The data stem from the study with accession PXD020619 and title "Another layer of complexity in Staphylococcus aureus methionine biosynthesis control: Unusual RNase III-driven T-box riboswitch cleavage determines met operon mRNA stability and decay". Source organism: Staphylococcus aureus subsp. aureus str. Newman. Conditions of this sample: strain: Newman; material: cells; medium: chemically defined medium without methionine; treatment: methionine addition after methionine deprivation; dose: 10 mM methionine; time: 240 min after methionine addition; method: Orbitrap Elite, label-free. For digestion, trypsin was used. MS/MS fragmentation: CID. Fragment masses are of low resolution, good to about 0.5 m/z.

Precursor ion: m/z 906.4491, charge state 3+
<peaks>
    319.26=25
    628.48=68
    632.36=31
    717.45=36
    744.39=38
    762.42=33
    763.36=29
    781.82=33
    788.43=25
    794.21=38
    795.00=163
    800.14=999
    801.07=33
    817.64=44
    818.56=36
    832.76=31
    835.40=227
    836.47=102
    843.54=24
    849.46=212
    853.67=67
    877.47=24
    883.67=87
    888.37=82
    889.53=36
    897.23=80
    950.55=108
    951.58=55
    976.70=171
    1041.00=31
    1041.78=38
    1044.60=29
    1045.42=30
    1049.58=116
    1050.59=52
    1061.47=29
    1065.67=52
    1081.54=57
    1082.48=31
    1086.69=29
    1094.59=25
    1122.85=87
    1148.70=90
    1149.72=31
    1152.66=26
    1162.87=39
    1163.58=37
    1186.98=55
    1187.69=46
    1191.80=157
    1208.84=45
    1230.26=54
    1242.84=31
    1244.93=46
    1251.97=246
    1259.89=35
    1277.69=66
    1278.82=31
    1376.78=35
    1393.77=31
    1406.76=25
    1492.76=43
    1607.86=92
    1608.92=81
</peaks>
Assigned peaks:
m/z 800.14: y7+
m/z 1061.47: y9+
m/z 883.67: y15++
m/z 976.70: y16++
m/z 1041.00: y17++
m/z 1122.85: y18++
m/z 1186.98: y19++
m/z 1251.97: y20++
m/z 319.26: b5++
m/z 1065.67: b8+
m/z 1044.60: y9-NH3+
m/z 950.55: b15-H2O++
m/z 801.07: y7+ isotope
Best candidate: SKEEYEWLQQSTFNFPGKEELK
Confidence: 0.90
Also possible: none
Explained intensity: 40% | Backbone bonds with an ion: 9 of 21 | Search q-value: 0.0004 | Neutral mass: 2716.325 Da